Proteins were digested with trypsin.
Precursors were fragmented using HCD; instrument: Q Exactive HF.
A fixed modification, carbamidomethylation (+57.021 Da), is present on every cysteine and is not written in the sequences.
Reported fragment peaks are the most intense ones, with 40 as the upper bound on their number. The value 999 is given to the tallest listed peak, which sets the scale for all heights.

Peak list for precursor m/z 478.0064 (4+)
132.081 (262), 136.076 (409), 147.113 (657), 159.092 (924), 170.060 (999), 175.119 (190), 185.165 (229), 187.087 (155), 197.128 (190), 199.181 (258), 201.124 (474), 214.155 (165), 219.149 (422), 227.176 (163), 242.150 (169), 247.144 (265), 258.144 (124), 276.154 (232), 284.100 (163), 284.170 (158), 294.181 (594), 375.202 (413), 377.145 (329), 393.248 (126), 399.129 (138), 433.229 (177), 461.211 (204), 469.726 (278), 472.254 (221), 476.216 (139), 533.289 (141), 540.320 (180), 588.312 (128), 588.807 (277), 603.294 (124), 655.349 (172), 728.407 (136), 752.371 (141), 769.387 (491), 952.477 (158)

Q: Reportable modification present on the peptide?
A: No, none to report.

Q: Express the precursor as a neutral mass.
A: (m/z − 1.00728) × 4 = 1907.996 Da.

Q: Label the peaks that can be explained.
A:
- y1, 147.113
- a2, 219.149
- b2, 247.144
- y2, 284.170
- b3, 375.202
- y7++, 433.229
- b4, 472.254
- y9++, 533.289
- y10-NH3++, 588.807
- b5, 603.294
- y8, 952.477

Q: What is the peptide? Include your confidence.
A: FVQPMIQISHEITTHK [very high]
Likely interfering peptide: WNDFVFK/2 at m/z 478.24, with y2 294.181, y3 393.248, y4 540.320, y5 655.349, y6 769.387